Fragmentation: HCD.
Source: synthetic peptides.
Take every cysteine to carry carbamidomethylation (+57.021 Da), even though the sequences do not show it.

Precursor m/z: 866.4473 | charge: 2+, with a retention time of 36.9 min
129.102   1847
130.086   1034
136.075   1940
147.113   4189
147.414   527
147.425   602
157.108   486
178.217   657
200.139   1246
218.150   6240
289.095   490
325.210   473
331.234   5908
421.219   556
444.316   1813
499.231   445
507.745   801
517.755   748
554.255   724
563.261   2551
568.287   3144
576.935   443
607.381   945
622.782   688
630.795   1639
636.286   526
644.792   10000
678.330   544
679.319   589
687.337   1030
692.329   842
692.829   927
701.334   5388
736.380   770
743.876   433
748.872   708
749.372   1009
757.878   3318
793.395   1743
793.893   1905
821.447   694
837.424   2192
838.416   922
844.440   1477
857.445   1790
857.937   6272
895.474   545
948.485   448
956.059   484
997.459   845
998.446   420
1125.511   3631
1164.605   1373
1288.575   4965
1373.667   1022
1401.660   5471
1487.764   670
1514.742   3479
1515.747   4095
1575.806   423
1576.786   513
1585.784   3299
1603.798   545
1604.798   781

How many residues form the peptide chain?
Peptide length = 14 residues.

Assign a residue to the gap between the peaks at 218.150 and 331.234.
It works out to 113.084, which fits leucine or isoleucine (L/I) (residue mass 113.084).

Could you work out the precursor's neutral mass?
1730.880 Da, where the mass equals 2 times (m/z − 1.00728).

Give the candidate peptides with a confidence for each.
RYTFPATCQYILAK [secure, 99%]

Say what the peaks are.
147.113 y1
218.150 y2
331.234 y3
444.316 y4
607.381 y5
895.474 y7
1164.605 y10
421.219 b3
568.287 b4
736.380 b6
837.424 b7
997.459 b8
499.231 b8^2
1125.511 b9
563.261 b9^2
1288.575 b10
644.792 b10^2
1401.660 b11
701.334 b11^2
1514.742 b12
757.878 b12^2
1585.784 b13
793.395 b13^2
129.102 y1-18
130.086 y1-17
200.139 y2-18
554.255 b9-18^2
692.329 b11-18^2
748.872 b12-18^2
1373.667 a11
857.445 prec-18^2
857.937 prec-17^2
289.095 internal-CQ
136.075 imm. Y
692.829 b11-18^2 M+1
749.372 b12-18^2 M+1
793.893 b13^2 M+1
1515.747 b12 M+1

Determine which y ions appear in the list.
y1, y2, y3, y4, y5, y7 and y10.

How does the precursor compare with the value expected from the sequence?
Against the calculated m/z of 866.4480, the error is -0.8 ppm.